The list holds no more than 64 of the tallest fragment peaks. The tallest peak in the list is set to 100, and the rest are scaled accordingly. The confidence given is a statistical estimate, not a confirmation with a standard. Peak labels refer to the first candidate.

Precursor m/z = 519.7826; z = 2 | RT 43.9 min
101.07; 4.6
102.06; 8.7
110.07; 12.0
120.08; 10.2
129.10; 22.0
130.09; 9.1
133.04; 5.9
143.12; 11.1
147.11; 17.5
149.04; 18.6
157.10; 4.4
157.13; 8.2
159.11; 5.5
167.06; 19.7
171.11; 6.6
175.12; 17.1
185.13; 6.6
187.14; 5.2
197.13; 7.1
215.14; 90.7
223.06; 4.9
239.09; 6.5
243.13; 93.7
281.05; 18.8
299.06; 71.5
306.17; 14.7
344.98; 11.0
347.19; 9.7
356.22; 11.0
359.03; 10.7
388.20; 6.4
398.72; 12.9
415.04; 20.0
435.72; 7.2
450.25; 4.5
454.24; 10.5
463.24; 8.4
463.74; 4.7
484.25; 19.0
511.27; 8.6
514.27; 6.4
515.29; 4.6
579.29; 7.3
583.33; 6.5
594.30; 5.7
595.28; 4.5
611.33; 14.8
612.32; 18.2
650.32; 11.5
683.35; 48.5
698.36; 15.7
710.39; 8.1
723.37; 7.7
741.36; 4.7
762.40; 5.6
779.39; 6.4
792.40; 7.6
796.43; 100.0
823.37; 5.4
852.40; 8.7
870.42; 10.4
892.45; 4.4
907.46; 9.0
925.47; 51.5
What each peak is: 101.07: imm(Q), 102.06: imm(E), 110.07: imm(H), 129.10: y(1)-H2O, 130.09: y(1)-NH3, 147.11: y(1), 157.13: int. LA-CO, 185.13: int. LA, 215.14: a(2), 243.13: b(2), 347.19: y(3), 356.22: b(3), 398.72: y(7)²⁺, 450.25: int. LAQH, 454.24: y(8)-H2O²⁺, 463.24: y(8)²⁺, 484.25: y(4), 511.27: prec-NH3²⁺, 594.30: y(5)-H2O, 595.28: y(5)-NH3, 612.32: y(5), 683.35: y(6), 796.43: y(7), 892.45: b(8), 907.46: y(8)-H2O, 925.47: y(8)
Call: IELAQHAEK [secure]
Formula: C45H75N13O15; Intensity explained: 59%; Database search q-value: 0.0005; Neutral mass: 1037.551 Da; Termini: one end was not made by the enzyme

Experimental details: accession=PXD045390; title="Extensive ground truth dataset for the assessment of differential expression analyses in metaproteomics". Proteins were cut into peptides with trypsin. Acquisition details: instrument Orbitrap Exploris 480, fragmentation HCD.